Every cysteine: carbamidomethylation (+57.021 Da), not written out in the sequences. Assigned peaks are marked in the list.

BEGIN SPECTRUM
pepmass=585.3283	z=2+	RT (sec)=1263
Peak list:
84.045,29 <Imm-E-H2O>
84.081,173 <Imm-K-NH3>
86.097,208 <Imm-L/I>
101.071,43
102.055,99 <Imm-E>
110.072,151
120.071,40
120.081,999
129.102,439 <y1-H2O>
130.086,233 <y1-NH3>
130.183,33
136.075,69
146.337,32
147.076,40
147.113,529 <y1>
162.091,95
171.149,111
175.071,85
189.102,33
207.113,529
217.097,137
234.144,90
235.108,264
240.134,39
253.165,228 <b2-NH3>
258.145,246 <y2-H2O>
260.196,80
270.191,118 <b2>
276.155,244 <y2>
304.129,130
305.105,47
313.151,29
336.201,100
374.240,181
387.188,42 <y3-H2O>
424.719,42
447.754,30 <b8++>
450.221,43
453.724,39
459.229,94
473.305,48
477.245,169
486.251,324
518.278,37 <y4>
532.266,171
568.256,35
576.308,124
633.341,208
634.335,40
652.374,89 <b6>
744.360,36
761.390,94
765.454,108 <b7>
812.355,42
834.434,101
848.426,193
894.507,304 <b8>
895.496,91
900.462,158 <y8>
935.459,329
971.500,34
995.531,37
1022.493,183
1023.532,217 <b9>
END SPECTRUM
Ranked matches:
#1 LRPGEVLEEK | 0.99
Modifications: none | Chemical formula: C51H88N14O17 | Calculated monoisotopic mass: 1168.6452 Da | Bonds covered: 5 of 9 | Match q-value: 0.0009 | Precursor neutral mass: 1168.642 Da | Order not shown by the fragments: L1-R2, P3-V6
Likely also present: FSSSQCVNLK, charge 2, m/z 585.29; its peaks: 235.108 [b2]; 260.196 [y2]; 374.240 [y3]; 473.305 [y4]; 761.390 [y6]; 848.426 [y7]; 935.459 [y8]; 1022.493 [y9]

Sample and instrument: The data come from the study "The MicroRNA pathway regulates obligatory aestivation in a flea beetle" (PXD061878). This one is from Psylliodes chrysocephalus. Sample details: material: whole body, adult females (pool of 4). Proteins were cut into peptides with trypsin. Run on Q Exactive, fragmented with HCD.